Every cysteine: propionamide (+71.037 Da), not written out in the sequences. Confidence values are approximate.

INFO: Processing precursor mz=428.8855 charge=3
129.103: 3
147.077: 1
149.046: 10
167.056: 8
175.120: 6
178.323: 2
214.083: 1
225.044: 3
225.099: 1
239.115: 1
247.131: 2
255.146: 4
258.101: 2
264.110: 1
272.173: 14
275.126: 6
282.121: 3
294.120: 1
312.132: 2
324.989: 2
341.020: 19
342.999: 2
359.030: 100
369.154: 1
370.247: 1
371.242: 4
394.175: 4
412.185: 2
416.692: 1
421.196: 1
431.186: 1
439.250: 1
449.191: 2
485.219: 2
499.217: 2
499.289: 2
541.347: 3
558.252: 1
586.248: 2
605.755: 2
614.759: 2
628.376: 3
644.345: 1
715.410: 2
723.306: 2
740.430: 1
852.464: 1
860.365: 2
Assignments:
b3 +KLQ 370.247
b4 +E 499.289
b7 +AGI 740.430
b8++ +H 439.250
y4-H2O++ 264.110
y8-H2O++ 449.191
Shortlist:
* KLQEAGIHTCN | uncertain, 50%

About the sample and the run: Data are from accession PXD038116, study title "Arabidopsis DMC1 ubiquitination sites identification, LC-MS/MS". In vitro ubiquitinated recombinant DMC1 reduced with DTT, alkylated with acrylamide, FASP trypsin digestion; nanoLC (EASY-nLC 1200, C18) on Orbitrap Fusion Lumos, data-dependent HCD MS/MS. Sample details: organism: Arabidopsis thaliana; material: recombinant DMC1 protein purified from Escherichia coli; treatment: in vitro ubiquitination assay. Protease: trypsin. Measurements were performed with Orbitrap Fusion Lumos as the instrument.